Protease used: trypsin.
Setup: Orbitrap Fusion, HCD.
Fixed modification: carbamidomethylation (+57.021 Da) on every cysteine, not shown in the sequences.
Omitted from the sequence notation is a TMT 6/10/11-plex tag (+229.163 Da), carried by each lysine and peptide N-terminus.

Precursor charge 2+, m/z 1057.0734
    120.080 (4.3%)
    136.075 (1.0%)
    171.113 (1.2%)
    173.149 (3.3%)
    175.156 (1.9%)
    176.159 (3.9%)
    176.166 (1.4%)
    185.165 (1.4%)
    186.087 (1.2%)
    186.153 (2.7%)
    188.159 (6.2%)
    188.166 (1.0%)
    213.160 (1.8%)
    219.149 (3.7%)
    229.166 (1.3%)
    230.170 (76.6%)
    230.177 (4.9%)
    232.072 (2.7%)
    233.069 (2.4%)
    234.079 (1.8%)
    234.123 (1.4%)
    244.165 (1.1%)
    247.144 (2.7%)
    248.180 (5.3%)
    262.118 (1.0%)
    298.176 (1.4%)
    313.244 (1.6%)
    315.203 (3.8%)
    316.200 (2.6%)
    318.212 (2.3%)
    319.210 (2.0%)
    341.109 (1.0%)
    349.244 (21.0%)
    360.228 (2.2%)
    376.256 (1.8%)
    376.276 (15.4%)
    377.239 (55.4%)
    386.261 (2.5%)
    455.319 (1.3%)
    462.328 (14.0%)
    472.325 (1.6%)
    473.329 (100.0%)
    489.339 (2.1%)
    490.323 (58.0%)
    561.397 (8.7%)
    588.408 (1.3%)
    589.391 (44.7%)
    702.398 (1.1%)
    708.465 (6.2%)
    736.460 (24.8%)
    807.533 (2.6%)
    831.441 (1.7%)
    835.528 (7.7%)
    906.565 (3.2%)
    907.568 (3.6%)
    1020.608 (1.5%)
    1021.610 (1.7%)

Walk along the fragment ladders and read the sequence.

The uncharged mass of the precursor at m/z 1057.0734 (2+) is 2112.132 Da.

y series, C-terminal residue first, counted from water plus a proton (19.018):
y1 376.276: +357.258 = K(+229.16)
y2 473.329: +97.053 = P
y4 702.398: +229.069 = a gap that could be D + N
y5 831.441: +129.043 = E
Mass difference, last y ion to MH+: 1281.70 = an unresolved gap

b fragments, read from the N-terminus, starting with one proton (1.007):
b1 377.239: +376.232 = F with the terminal +229.16
b2 490.323: +113.084 = L/I
b3 589.391: +99.068 = V
b4 736.460: +147.069 = F
b5 835.528: +99.068 = V
b6 906.565: +71.037 = A
b7 1020.608: +114.043 = N

Given the precursor mass, the b ion at 1020.608 and the y ion at 831.441 break bonds that are 262.10 apart: a gap that could be D + F, or M + M

That gives FLVFVAN<gap 262.10>E<gap 229.069>PK; these steps do not settle the rest. Mass does not tell L from I, so L stands for either.

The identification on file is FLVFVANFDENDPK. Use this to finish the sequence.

The gap of 262.10 is FD, calculated 262.095.
The gap of 229.069 is ND, calculated 229.070.
The peptide's calculated mass is 2112.130 Da.

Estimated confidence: 0.99
Peaks accounted for: 120.080 Imm-F | 171.113 internal-VA | 185.165 internal-LV-CO | 186.087 internal-AN | 213.160 internal-LV | 219.149 internal-VF-CO | 230.170 tag ion | 234.123 internal-NF-CO | 247.144 internal-VF | 262.118 internal-NF | 349.244 a1 | 360.228 internal-LVF | 376.276 y1 | 377.239 b1 | 455.319 y2-H2O | 462.328 a2 | 473.329 y2 | 490.323 b2 | 561.397 a3 | 589.391 b3 | 702.398 y4 | 708.465 a4 | 736.460 b4 | 807.533 a5 | 831.441 y5 | 835.528 b5 | 906.565 b6 | 907.568 b6 iso1 | 1020.608 b7 | 1021.610 b7 iso1